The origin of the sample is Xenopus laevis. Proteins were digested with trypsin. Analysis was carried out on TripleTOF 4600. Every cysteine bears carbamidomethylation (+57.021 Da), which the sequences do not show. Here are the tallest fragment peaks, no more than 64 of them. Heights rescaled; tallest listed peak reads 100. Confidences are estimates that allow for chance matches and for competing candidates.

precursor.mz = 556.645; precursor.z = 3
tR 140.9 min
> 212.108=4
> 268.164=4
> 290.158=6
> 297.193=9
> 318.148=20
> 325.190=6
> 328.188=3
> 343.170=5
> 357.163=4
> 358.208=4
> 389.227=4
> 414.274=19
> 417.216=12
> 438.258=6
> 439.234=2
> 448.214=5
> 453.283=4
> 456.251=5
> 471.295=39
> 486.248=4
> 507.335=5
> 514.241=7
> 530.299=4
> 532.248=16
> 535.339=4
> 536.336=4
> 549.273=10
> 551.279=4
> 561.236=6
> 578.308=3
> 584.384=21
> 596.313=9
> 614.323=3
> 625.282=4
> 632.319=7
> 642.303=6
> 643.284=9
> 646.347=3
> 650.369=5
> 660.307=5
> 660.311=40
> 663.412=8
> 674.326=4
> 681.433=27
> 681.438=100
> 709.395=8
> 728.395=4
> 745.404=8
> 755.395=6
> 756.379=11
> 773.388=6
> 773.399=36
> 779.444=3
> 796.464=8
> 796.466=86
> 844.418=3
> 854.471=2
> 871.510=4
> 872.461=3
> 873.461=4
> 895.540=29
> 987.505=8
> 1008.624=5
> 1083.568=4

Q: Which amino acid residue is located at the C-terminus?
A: K (lysine).

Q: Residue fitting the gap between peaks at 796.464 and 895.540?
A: Measured gap 99.076 versus residue mass 99.068: a match to valine (V).

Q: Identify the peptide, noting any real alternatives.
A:
1. M[Oxidation]GLVDQLVDPLGPGLK 0.99

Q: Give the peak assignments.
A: 414.274: y4; 471.295: y5; 584.384: y6; 681.433: y7; 796.464: y8; 895.540: y9; 1008.624: y10; 318.148: b3; 417.216: b4; 532.248: b5; 660.307: b6; 773.388: b7; 872.461: b8; 779.444: y8-17; 514.241: b5-18; 642.303: b6-18; 643.284: b6-17; 709.395: b7-64; 290.158: a3; 389.227: a4; 325.190: LGPG internal; 328.188: LVD internal; 456.251: LVDQ internal